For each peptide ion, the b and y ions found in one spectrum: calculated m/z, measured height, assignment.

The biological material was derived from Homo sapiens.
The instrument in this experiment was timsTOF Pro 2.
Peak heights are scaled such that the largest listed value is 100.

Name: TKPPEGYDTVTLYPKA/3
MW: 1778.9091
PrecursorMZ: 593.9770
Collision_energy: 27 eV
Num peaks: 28
218.15 19 y2
230.15 36 b2
315.20 36 y3
327.20 31 b3
396.24 31 y7^2
444.71 31 b8^2
446.76 34 y8^2
478.27 54 y4
495.23 31 b9^2
504.27 20 y9^2
553.30 25 b5
591.35 21 y5
595.29 23 b11^2
610.32 11 b6
651.83 24 b12^2
692.40 100 y6
727.36 26 y13^2
733.36 18 b13^2
773.38 32 b7
775.89 45 y14^2
791.47 29 y7
888.41 21 b8
892.51 9 y8
989.46 24 b9
1007.54 25 y9
1088.53 31 b10
1189.57 15 b11
1465.72 12 b13

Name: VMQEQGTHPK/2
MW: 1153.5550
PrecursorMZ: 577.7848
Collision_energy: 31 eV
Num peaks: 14
231.12 30 b2
244.17 24 y2
359.17 31 b3
381.22 28 y3
482.27 28 y4
488.22 31 b4
539.29 43 y5
616.28 27 b5
667.35 81 y6
796.39 61 y7
911.40 25 b8
924.45 100 y8
1008.46 28 b9
1055.49 42 y9

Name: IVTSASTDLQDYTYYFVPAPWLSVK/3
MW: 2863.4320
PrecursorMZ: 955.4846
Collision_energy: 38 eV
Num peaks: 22
246.18 45 y2
401.24 40 b4
449.26 27 y8^2
472.28 42 b5
498.80 30 y9^2
559.31 14 b6
653.86 34 y11^2
729.43 32 y6
735.40 39 y12^2
775.38 23 b8
800.47 23 y7
888.47 25 b9
897.52 100 y8
996.59 30 y9
1016.53 31 b10
1045.54 18 y17^2
1131.55 11 b11
1143.66 22 y10
1294.62 6 b12
1306.72 5 y11
1469.78 23 y12
1558.73 12 b14

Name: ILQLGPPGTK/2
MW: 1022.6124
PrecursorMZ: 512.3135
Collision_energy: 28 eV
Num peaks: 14
227.18 15 b2
248.16 14 y2
305.18 2 y3
355.23 34 b3
402.23 10 y4
468.32 18 b4
499.29 49 y5
525.34 8 b5
556.31 90 y6
669.39 78 y7
719.45 10 b7
797.45 100 y8
877.51 7 b9
910.54 30 y9

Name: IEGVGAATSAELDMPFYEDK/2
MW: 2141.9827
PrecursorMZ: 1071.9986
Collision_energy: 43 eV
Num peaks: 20
262.14 23 y2
391.18 79 y3
399.22 23 b4
456.25 26 b5
527.28 74 b6
554.25 59 y4
598.32 36 b7
699.37 45 b8
786.40 32 b9
798.37 100 y6
857.44 35 b10
929.41 48 y7
986.48 20 b11
1044.43 29 y8
1099.56 33 b12
1157.52 20 y9
1214.59 41 b13
1286.56 53 y10
1357.60 32 y11
1444.63 40 y12

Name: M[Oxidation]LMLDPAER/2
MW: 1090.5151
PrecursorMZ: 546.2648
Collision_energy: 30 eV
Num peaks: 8
375.20 18 y3
392.17 72 b3
472.25 72 y4
587.28 100 y5
620.28 35 b5
700.36 42 y6
831.40 54 y7
944.49 38 y8

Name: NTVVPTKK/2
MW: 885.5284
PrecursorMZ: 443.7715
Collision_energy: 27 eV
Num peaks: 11
216.10 11 b2
275.21 6 y2
315.17 6 b3
376.26 7 y3
414.23 7 b4
473.31 100 y4
572.38 73 y5
612.34 3 b6
671.45 99 y6
740.43 3 b7
772.49 8 y7

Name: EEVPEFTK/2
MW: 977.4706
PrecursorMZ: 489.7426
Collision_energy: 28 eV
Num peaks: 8
248.16 17 y2
259.09 13 b2
358.16 9 b3
395.23 9 y3
524.27 15 y4
621.32 100 y5
720.39 12 y6
849.44 10 y7

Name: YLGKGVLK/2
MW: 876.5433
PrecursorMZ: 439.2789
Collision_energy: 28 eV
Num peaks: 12
260.20 10 y2
277.15 9 b2
334.18 6 b3
359.27 5 y3
416.29 5 y4
462.27 10 b4
519.29 9 b5
544.38 16 y5
601.40 100 y6
618.36 17 b6
714.49 46 y7
731.45 9 b7

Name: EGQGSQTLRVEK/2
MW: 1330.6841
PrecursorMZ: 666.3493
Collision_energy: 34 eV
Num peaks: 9
276.16 100 y2
459.18 20 b5
531.32 50 y4
644.41 41 y5
745.46 32 y6
873.52 37 y7
960.55 21 y8
1017.57 32 y9
1185.59 35 b11